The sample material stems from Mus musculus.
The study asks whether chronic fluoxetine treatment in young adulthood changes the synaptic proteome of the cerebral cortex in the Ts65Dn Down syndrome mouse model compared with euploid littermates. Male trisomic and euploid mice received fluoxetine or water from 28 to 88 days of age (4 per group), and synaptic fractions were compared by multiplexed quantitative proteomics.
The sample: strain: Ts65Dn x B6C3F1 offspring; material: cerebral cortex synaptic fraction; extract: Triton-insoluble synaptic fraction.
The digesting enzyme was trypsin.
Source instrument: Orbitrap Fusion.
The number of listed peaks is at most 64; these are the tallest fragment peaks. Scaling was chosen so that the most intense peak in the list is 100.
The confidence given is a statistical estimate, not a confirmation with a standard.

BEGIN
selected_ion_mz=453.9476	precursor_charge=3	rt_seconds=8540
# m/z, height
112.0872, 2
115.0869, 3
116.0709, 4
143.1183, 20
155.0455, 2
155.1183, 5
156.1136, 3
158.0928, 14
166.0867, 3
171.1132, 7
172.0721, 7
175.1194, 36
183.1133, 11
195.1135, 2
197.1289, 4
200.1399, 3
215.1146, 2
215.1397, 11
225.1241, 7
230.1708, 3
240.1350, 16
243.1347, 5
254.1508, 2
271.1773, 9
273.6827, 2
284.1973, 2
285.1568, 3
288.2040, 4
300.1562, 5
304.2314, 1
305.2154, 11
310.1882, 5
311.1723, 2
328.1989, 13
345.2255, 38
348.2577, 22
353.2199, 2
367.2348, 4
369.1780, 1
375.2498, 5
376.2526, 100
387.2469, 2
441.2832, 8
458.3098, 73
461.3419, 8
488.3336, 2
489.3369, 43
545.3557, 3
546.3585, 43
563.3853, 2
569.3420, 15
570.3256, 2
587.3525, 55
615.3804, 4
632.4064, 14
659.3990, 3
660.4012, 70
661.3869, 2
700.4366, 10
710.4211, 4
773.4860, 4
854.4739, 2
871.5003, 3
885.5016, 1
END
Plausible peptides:
* (+304.21)-AIGNIELGIR (confidence 0.99)
Monoisotopic mass: 1358.8206 Da | Explained intensity: 86% | Bond coverage: 9 of 9 | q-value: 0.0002 | Protein: Microtubule-associated protein 1B (Map1b, P14873) | Organism: Mus musculus
Ions assigned: 376.2526 [b(1)+], 458.3098 [y(4)+], 660.4012 [b(4)+], 587.3525 [y(5)+], 489.3369 [b(2)+], 546.3585 [b(3)+], 345.2255 [y(3)+], 175.1194 [y(1)+], 348.2577 [a(1)+], 143.1183 [internal IG-CO], 569.3420 [y(5)-H2O+], 158.0928 [y(1)-NH3+], 632.4064 [a(4)+], 328.1989 [y(3)-NH3+], 305.2154 [cleaved tag], 215.1397 [internal IE-CO], 700.4366 [y(6)+], 271.1773 [y(2)-NH3+], 441.2832 [y(4)-NH3+], 461.3419 [a(2)+], 171.1132 [internal IG], 172.0721 [internal GN], 225.1241 [internal IE-H2O], 300.1562 [internal ELG], 243.1347 [internal IE], 288.2040 [y(2)+], 773.4860 [b(5)+], 285.1568 [internal IGN], 871.5003 [y(8)+], 854.4739 [y(8)-NH3+], 570.3256 [y(5)-NH3+], 112.0872 [imm R-NH3], 284.1973 [internal LGI], 885.5016 [b(6)-NH3+]